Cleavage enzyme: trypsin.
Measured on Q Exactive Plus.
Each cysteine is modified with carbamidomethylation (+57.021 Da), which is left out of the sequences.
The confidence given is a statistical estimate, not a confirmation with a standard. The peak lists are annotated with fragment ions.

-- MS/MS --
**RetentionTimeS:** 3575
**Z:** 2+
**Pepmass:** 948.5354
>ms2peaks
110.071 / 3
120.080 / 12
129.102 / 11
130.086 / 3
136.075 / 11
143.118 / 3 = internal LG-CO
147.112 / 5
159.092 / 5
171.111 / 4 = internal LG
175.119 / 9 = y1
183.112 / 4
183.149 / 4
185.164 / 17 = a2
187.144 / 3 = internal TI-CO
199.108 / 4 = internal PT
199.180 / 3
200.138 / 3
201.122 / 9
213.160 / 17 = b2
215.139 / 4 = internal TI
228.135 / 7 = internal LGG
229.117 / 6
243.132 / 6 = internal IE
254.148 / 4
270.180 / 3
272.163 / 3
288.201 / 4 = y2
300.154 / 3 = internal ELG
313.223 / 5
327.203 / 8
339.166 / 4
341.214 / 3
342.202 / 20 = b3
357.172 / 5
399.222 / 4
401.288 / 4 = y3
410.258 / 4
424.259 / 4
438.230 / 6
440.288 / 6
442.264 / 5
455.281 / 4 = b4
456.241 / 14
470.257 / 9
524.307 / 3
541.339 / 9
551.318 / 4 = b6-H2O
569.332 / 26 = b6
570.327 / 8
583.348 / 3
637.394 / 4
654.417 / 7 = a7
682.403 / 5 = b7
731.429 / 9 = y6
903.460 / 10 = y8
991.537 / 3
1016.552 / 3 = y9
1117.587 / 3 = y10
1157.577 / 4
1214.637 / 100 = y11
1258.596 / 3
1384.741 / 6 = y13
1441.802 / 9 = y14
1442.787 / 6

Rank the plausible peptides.
VIELGGIPTIGDCAVILR, probability 0.99

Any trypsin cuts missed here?
Missed sites: 0.

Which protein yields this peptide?
T6K12.12 protein (T6K12.12, Q9M8Y2), residues 805 to 822 (other genes whose proteins hold it: 3).

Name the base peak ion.
m/z 1214.637 is y11: the last 11 residues (PTIGDCAVILR), charge 1+.

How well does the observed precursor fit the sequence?
Using the theoretical m/z of 948.5348, one obtains an error of +0.6 ppm.